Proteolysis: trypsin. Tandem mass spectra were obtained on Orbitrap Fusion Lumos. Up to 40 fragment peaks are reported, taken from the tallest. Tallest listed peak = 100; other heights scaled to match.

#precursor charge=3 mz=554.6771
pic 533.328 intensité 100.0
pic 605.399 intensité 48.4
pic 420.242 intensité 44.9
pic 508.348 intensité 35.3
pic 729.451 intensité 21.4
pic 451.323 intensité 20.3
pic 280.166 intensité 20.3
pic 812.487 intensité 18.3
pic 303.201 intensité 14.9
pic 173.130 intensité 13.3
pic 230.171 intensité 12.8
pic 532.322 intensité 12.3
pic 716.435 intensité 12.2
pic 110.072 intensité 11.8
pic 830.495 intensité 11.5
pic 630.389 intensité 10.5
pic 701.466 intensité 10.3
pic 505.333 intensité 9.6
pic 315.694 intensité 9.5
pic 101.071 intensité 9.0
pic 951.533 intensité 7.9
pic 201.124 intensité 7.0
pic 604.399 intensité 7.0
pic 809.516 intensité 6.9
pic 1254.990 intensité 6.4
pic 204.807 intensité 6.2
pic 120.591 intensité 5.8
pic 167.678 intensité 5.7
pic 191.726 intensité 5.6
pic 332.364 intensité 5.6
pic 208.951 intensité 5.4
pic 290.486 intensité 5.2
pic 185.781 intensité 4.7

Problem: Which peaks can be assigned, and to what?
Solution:
  451.323 y1
  508.348 y2
  605.399 y3
  303.201 y3^2
  420.242 b1
  533.328 b2
  630.389 b3
  729.451 b4
  830.495 b5
  716.435 y4-NH3
  812.487 b5-H2O
  505.333 a2
  173.130 VT-CO internal
  201.124 VT internal
  101.071 Imm-Q

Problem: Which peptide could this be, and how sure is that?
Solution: [+304.2071]-DIPVTVQPGK[+304.2071] [99%]

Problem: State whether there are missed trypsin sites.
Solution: It has none.